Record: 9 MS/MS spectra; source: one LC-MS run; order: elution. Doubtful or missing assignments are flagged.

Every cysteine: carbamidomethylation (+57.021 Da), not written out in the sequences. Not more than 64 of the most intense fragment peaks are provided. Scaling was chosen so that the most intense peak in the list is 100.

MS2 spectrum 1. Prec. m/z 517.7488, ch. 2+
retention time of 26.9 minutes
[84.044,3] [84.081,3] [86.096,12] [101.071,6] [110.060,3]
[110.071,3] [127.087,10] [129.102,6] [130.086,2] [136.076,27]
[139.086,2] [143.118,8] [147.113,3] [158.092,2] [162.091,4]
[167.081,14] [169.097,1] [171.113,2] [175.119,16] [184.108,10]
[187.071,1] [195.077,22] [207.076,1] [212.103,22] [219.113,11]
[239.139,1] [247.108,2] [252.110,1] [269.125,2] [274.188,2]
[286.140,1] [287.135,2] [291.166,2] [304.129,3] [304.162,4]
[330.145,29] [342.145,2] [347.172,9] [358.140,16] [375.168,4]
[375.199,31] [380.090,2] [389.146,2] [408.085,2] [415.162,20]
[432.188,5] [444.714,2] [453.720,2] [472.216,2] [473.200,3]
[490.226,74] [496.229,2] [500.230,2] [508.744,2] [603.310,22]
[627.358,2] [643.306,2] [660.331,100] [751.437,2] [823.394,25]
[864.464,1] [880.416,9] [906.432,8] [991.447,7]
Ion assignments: 175.119 y1 +R | 304.162 y2 +E | 375.199 y3 +A | 490.226 y4 +D | 603.310 y5 +I | 660.331 y6 +G | 823.394 y7 +Y | 880.416 y8 +G | 212.103 b2 +[Delta:H(2)C(2)]-QG | 375.168 b3 +Y | 432.188 b4 +G | 158.092 y1-NH3 | 287.135 y2-NH3 | 472.216 y4-H2O | 473.200 y4-NH3 | 643.306 y6-NH3 | 195.077 b2-NH3 | 358.140 b3-NH3 | 415.162 b4-NH3 | 127.087 a1 | 184.108 a2 | 347.172 a3 | 508.744 precursor-H2O²⁺ | 143.118 GI-CO internal | 171.113 GI internal | 187.071 DA internal | 286.140 GID internal | 84.044 imm E-H2O | 86.096 imm L/I | 101.071 imm Q | 136.076 imm Y
Call: [Delta:H(2)C(2)]-QGYGIDAER
Certainty: 85%
Other candidates: nothing close
Matched intensity: 78%
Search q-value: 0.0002
Order not fixed by the main ion series: none

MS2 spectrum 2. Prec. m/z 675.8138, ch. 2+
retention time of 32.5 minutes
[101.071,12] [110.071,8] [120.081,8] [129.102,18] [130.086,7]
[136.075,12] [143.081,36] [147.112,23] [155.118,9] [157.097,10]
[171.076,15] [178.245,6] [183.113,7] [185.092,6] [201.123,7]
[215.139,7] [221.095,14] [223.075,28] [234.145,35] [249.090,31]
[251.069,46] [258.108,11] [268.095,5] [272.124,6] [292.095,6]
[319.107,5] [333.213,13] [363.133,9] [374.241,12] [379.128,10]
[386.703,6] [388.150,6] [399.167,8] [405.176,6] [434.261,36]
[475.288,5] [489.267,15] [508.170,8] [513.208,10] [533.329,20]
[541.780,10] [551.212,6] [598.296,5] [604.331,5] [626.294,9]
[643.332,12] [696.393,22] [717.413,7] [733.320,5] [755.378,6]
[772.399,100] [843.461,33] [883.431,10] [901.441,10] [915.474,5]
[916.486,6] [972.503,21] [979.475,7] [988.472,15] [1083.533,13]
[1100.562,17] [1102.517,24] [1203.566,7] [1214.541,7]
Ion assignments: 147.112 y1 +K | 234.145 y2 +S | 333.213 y3 +V | 434.261 y4 +T | 533.329 y5 +V | 696.393 y6 +Y | 843.461 y7 +F | 972.503 y8 +E | 1100.562 y9 +Q | 251.069 b2 +SM[Dioxidation] | 379.128 b3 +Q | 508.170 b4 +E | 129.102 y1-H2O | 130.086 y1-NH3 | 1083.533 y9-NH3 | 541.780 y9-H2O²⁺ | 223.075 a2 | 183.113 VT-H2O internal | 201.123 VT internal | 258.108 QE internal | 292.095 M[Dioxidation]Q internal | 405.176 QEF internal | 101.071 imm Q | 120.081 imm F | 136.075 imm Y
Call: SM[Dioxidation]QEFYVTVSK
Certainty: 85%
Other candidates: nothing close
Matched intensity: 48%
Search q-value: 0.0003
Order not fixed by the main ion series: S1-M2

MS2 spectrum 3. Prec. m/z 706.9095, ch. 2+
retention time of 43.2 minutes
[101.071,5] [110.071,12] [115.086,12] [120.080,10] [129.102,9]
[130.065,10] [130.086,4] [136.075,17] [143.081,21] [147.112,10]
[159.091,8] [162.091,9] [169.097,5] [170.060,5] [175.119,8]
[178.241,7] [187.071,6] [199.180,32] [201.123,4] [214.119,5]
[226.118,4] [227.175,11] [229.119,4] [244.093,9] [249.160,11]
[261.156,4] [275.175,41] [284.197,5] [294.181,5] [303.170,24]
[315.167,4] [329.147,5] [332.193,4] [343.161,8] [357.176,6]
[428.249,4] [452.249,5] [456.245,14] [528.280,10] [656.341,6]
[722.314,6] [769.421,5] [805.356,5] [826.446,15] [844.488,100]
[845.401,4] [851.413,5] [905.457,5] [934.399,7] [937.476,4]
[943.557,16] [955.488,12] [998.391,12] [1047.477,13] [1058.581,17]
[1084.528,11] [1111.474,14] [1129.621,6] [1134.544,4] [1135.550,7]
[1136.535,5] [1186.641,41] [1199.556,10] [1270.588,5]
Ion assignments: 175.119 y1 +R | 844.488 y8 | 943.557 y9 +V | 1058.581 y10 +D | 1129.621 y11 +A | 1186.641 y12 +G | 227.175 b2 +LI | 284.197 b3 +G | 452.249 b5-H2O | 199.180 a2 | 244.093 GAD internal | 343.161 GADV internal | 357.176 IGAD internal
Call: LIGADVPSITTGLR
Certainty: 90%
Other candidates: nothing close
Matched intensity: 37%
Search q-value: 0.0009
Order not fixed by the main ion series: P7-L13

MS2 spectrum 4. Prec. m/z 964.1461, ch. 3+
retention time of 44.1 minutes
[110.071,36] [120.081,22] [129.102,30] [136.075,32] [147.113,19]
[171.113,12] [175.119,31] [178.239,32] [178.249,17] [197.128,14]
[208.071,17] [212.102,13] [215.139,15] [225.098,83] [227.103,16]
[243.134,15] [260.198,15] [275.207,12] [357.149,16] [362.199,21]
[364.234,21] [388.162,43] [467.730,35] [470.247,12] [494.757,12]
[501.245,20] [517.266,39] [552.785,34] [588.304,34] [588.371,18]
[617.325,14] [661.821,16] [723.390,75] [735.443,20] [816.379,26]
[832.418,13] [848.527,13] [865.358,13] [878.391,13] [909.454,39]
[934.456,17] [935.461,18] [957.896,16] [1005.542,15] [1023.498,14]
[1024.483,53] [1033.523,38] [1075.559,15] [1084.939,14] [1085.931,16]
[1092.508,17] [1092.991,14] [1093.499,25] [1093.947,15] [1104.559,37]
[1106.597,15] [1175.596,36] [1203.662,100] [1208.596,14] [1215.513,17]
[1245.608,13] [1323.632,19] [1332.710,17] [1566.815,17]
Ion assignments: 147.113 y1 +K | 275.207 y2 +K | 588.371 y5 +AEI | 735.443 y6 +F | 848.527 y7 +I | 1106.597 y9 +EE | 1203.662 y10 +P | 1332.710 y11 +E | 1566.815 y13 +SF | 364.234 b3 +LIH | 934.456 b8 | 467.730 b8²⁺ | 1033.523 b9 +V | 517.266 b9²⁺ | 1104.559 b10 +A | 552.785 b10²⁺ | 1175.596 b11 +A | 588.304 b11²⁺ | 661.821 b12²⁺ +M[Oxidation] | 129.102 y1-H2O | 110.071 imm H | 120.081 imm F | 935.461 b8 iso1
Call: LIHHN[Deamidated]GFNVAAM[Oxidation]SFEPEEIFAEIKK with an M+2 precursor
Certainty: 80%
Other candidates: LIHHNGFN[Deamidated]VAAM[Oxidation]SFEPEEIFAEIKK with an M+2 precursor (prob. 10%)

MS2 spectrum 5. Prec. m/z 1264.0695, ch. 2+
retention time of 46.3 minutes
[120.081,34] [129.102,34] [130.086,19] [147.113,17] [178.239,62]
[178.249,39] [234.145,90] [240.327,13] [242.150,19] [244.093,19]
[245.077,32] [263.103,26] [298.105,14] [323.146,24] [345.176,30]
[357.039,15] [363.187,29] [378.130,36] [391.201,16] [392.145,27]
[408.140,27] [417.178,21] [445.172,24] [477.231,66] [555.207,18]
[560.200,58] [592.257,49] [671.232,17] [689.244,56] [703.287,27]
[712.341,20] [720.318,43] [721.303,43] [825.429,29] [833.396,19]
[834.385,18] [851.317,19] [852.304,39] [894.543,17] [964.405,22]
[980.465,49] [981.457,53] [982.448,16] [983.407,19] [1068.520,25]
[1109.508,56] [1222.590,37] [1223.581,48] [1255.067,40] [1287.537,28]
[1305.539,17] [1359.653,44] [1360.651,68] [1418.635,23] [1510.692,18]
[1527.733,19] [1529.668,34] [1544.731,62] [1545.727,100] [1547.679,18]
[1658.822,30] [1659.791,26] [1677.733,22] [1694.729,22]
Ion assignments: 147.113 y1 +K | 234.145 y2 +S | 363.187 y3 +E | 477.231 y4 +N | 592.257 y5 +D | 720.318 y6 +Q | 833.396 y7 +I | 980.465 y8 +F | 1109.508 y9 +E | 1222.590 y10 +I | 1359.653 y11 +H | 1545.727 y13 +GQ[Deamidated] | 1658.822 y14 +I | 1305.539 b11 | 1418.635 b12 +I | 1547.679 b13 +E | 1694.729 b14 +F | 129.102 y1-H2O | 130.086 y1-NH3 | 345.176 y3-H2O | 703.287 y6-NH3 | 1527.733 y13-H2O | 298.105 b3-NH3 | 445.172 b4-NH3 | 560.200 b5-NH3 | 689.244 b6-NH3 | 851.317 b7-H2O | 852.304 b7-NH3 | 964.405 b8-H2O | 1287.537 b11-H2O | 1529.668 b13-H2O | 1677.733 b14-NH3 | 1255.067 precursor-H2O²⁺ | 242.150 IQ internal | 244.093 QD internal | 245.077 DE internal | 263.103 DF internal | 378.130 DFD internal | 392.145 FDE internal | 408.140 DEY internal | 555.207 FDEY internal | 120.081 imm F | 1360.651 y11 iso1
Call: QADFDEYIGQ[Deamidated]HIEFIQDNESK
Certainty: 75%
Other candidates: Q[Deamidated]ADFDEYIGQHIEFIQDNESK (prob. 20%)

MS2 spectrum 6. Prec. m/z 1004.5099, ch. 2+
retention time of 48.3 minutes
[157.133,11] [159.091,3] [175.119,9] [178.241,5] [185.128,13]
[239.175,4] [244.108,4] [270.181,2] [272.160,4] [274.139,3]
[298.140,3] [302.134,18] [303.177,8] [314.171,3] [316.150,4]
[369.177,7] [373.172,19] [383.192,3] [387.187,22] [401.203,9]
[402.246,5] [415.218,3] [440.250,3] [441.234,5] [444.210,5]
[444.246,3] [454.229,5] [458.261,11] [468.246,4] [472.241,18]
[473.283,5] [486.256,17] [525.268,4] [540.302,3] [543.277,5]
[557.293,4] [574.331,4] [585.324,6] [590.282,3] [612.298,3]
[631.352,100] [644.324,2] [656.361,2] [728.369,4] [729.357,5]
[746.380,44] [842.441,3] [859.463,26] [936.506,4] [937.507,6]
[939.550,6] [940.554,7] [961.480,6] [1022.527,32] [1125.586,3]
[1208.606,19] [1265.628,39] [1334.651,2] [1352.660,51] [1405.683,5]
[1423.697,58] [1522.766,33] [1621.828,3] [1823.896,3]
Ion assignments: 175.119 y1 +R | 303.177 y2 +Q | 402.246 y3 +V | 473.283 y4 +A | 574.331 y5 +T | 631.352 y6 +G | 746.380 y7 +N[Deamidated] | 859.463 y8 +L | 1022.527 y9 +Y | 1208.606 y10 +W | 1265.628 y11 +G | 1352.660 y12 +S | 1423.697 y13 +A | 1522.766 y14 +V | 1621.828 y15 +V | 1823.896 y17 +SD | 185.128 b2 +AI | 272.160 b3 +S | 387.187 b4 +D | 486.256 b5 +V | 585.324 b6 +V | 656.361 b7 +A | 728.369 y7-H2O | 729.357 y7-NH3 | 842.441 y8-NH3 | 1334.651 y12-H2O | 1405.683 y13-H2O | 369.177 b4-H2O | 468.246 b5-H2O | 157.133 a2 | 458.261 a5 | 244.108 GW internal | 270.181 VVA internal | 298.140 ISD-H2O internal | 302.134 SDV internal | 314.171 DVV internal | 316.150 ISD internal | 401.203 SDVV internal | 415.218 ISDV internal | 159.091 imm W
Call: AISDVVASGWYLN[Deamidated]GTAVQR
Certainty: 99%
Other candidates: nothing close
Matched intensity: 83%
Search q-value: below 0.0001
Order not fixed by the main ion series: A1-I2

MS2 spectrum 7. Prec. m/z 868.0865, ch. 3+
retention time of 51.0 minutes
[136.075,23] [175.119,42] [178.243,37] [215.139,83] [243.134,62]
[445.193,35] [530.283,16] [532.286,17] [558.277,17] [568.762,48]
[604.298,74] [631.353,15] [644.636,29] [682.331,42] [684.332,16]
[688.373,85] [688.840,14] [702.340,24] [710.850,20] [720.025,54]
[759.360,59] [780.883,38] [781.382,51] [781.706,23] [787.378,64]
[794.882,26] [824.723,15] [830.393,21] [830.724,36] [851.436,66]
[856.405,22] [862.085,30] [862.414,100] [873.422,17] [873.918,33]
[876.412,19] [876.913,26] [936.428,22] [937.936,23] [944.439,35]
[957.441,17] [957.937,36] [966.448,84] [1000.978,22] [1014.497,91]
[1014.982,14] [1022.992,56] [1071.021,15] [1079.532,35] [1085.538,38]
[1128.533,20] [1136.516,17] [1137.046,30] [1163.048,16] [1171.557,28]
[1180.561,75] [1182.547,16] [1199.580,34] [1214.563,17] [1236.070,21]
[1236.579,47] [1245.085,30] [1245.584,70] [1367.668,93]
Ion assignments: 175.119 y1 +R | 532.286 y4 +QTQ | 631.353 y5 +V | 688.373 y6 +G | 851.436 y7 +Y | 1014.497 y8 +Y | 1085.538 y9 +A | 1199.580 y10 +N | 1367.668 y12 +PA | 684.332 y12²⁺ | 937.936 y16²⁺ | 966.448 y17²⁺ +G | 1022.992 y18²⁺ +L | 1079.532 y19²⁺ +L | 1137.046 y20²⁺ +D | 1180.561 y21²⁺ +S | 787.378 y21³⁺ | 1245.085 y22²⁺ +E | 830.393 y22³⁺ | 243.134 b2 +IE | 445.193 b4 +SD | 558.277 b5 +L | 1136.516 b10 | 1182.547 y10-NH3 | 957.441 y17-H2O²⁺ | 957.937 y17-NH3²⁺ | 1071.021 y19-NH3²⁺ | 1128.533 y20-NH3²⁺ | 1171.557 y21-H2O²⁺ | 1236.070 y22-H2O²⁺ | 1236.579 y22-NH3²⁺ | 215.139 a2 | 530.283 a5 | 862.085 precursor-H2O³⁺ | 862.414 precursor-NH3³⁺ | 136.075 imm Y | 830.724 y22³⁺ iso1 | 1245.584 y22²⁺ iso1
Call: IESDLLGELQVPANAYYGVQTQR + a calcium ion in place of two protons (+37.947 Da) (site open)
Certainty: 90%
Other candidates: nothing close

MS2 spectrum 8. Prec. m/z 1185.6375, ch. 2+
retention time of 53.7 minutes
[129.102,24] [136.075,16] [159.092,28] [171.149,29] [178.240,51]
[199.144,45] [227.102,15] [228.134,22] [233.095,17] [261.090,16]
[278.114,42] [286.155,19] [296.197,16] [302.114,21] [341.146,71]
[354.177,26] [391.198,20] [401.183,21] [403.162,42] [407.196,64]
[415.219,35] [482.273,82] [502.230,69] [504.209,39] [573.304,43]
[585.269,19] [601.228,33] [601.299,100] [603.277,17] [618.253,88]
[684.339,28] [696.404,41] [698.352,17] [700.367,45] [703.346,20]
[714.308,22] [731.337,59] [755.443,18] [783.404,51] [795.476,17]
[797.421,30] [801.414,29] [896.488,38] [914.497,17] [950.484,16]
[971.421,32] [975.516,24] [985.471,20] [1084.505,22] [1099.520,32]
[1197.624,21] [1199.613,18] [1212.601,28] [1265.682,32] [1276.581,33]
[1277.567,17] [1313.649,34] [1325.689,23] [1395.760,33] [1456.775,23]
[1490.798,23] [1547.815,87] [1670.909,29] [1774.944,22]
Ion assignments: 975.516 y8 | 1456.775 y13 | 1670.909 y15 +TI | 199.144 b2 +VV | 415.219 b4 +TD | 601.299 b5 +W | 700.367 b6 +V | 801.414 b7 +T | 914.497 b8 +I | 1395.760 b13 | 783.404 b7-H2O | 896.488 b8-H2O | 171.149 a2 | 573.304 a5 | 341.146 PEN internal | 354.177 PNAA internal | 391.198 YNI internal | 401.183 DWV internal | 403.162 TDW internal | 502.230 VTDW internal | 504.209 PENY internal | 618.253 PENYN internal | 731.337 PENYNI internal | 136.075 imm Y | 159.092 imm W
Call: VVTDWVTIKPNAAPENYNILI
Certainty: 90%
Other candidates: nothing close
Matched intensity: 48%
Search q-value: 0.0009
Order not fixed by the main ion series: T3-D4, K9-A13, P14-I21

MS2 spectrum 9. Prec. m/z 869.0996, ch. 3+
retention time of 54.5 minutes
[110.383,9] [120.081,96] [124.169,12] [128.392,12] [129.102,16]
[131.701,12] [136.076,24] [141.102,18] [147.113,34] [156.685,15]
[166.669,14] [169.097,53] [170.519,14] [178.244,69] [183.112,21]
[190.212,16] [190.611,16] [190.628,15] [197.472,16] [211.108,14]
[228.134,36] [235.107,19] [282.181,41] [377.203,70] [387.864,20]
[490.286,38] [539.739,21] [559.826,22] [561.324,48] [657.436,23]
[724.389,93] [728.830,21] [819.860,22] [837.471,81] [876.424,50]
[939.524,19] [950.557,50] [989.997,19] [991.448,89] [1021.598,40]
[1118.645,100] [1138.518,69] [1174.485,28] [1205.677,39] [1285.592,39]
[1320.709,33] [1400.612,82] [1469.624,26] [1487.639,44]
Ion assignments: 147.113 y1 +K | 377.203 y3 +TE | 490.286 y4 +I | 561.324 y5 +A | 724.389 y6 +Y | 837.471 y7 +L | 950.557 y8 +L | 1021.598 y9 +A | 1118.645 y10 +P | 559.826 y10²⁺ | 1205.677 y11 +S | 1320.709 y12 +D | 228.134 b2 +LN | 876.424 b7 | 991.448 b8 +D | 1138.518 b9 +F | 1285.592 b10 +F | 1400.612 b11 +D | 1487.639 b12 +S | 129.102 y1-H2O | 211.108 b2-NH3 | 1469.624 b12-H2O | 819.860 b14-NH3²⁺ | 141.102 PA-CO internal | 169.097 PA internal | 235.107 YA internal | 282.181 PAL internal | 120.081 imm F | 136.076 imm Y
Call: LNTFREN[Deamidated]DFFDSPALLYAITEK
Certainty: 95%
Other candidates: nothing close
Matched intensity: 78%
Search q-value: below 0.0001
Order not fixed by the main ion series: L1-N2, T3-N7, T20-E21

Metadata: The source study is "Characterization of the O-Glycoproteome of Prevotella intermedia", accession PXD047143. Biological source: Prevotella intermedia ATCC 25611 = DSM 20706. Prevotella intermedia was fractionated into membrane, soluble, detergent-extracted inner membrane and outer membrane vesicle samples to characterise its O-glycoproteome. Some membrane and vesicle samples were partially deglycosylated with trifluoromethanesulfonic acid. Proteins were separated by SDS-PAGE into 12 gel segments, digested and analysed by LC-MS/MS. Sample conditions: strain: ATCC 25611. Cleavage enzyme: trypsin. Fragment spectra were generated by HCD and measured on Orbitrap Fusion Lumos.